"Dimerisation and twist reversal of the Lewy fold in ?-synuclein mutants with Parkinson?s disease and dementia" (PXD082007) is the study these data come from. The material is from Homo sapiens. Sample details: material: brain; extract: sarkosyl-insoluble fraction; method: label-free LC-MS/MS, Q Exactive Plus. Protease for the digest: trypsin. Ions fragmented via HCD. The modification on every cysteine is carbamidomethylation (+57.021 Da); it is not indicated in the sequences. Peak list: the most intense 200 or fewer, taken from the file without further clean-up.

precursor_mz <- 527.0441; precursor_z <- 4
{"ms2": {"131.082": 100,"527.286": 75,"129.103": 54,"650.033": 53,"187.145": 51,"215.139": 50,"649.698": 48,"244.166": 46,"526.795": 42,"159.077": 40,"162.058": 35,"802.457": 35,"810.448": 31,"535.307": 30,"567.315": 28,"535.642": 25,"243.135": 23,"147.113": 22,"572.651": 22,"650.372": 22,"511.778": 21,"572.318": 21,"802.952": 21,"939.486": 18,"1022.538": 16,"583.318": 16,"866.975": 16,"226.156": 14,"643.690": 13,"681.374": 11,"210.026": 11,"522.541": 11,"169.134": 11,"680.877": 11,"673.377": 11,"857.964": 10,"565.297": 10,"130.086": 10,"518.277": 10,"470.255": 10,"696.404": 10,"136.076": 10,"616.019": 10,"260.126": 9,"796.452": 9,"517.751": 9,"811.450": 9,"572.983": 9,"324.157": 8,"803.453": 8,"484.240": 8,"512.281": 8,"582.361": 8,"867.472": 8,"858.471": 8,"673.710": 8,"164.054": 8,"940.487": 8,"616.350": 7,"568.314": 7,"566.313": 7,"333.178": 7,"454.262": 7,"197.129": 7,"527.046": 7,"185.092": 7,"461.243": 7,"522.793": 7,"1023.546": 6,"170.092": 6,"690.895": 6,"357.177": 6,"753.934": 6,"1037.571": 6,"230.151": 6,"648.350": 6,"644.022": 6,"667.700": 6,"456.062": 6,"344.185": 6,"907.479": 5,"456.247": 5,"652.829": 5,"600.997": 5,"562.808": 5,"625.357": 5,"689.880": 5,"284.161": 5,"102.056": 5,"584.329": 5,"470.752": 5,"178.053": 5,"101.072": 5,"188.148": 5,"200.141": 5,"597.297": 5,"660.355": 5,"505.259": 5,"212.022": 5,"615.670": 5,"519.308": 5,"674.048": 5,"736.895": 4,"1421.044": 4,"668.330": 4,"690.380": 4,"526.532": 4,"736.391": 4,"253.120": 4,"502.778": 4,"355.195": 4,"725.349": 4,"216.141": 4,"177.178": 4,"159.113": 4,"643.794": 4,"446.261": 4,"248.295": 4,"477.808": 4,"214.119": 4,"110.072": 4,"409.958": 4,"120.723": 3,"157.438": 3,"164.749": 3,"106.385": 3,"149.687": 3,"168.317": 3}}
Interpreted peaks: 147.11 -> y1+, 244.17 -> y2+, 470.26 -> y4+, 567.32 -> y5+, 284.16 -> y5++, 796.45 -> y7+, 1022.54 -> y9+, 511.78 -> y9++, 625.36 -> y11++, 689.88 -> y12++, 753.93 -> y13++, 802.46 -> y14++, 535.31 -> y14+++, 616.02 -> y16+++, 649.70 -> y17+++, 673.38 -> y18+++, 159.08 -> b2+, 260.13 -> b3+, 866.98 -> b16++, 129.10 -> y1-H2O+, 130.09 -> y1-NH3+, 226.16 -> y2-H2O+, 907.48 -> y8-H2O+, 502.78 -> y9-H2O++, 680.88 -> y12-H2O++, 681.37 -> y12-NH3++, 355.20 -> b4-H2O+, 484.24 -> b5-H2O+, 857.96 -> b16-H2O++, 131.08 -> a2+, 522.54 -> parent-H2O++++, 522.79 -> parent-NH3++++, 527.05 -> parent++++, 187.15 -> int TI-CO, 197.13 -> int TI-H2O, 215.14 -> int TI, 230.15 -> int TK, 243.14 -> int IE, 324.16 -> int PPE, 456.25 -> int KPET, 582.36 -> int PKEVK, 102.06 -> immonium E, 188.15 -> int TI-CO iso1, 216.14 -> int TI iso1, 512.28 -> y9++ iso1, 535.64 -> y14+++ iso1, 568.31 -> y5+ iso1, 616.35 -> y16+++ iso1, 650.03 -> y17+++ iso1, 650.37 -> y17+++ iso2, 673.71 -> y18+++ iso1, 674.05 -> y18+++ iso2, 690.38 -> y12++ iso1, 802.95 -> y14++ iso1, 803.45 -> y14++ iso2, 858.47 -> b16-H2O++ iso1, 867.47 -> b16++ iso1, 1023.55 -> y9+ iso1
Top candidate: SATIEPKEVKPETKPPEPK [0.99]
Modifications: none; Chemical formula: C94H157N23O31; Theoretical neutral mass: 2104.1416 Da; Error: +2.7 ppm; Share of listed intensity explained: 62%; Backbone bonds with an ion: 14 of 18; Source protein: Gamma-aminobutyric acid receptor subunit alpha-1 (GABRA1, P14867); Protein positions: 392-410; Species: Homo sapiens; Measured neutral mass: 2104.147 Da; Order taken from the database: I4-E5, V9-K10, P11-E12, T13-K14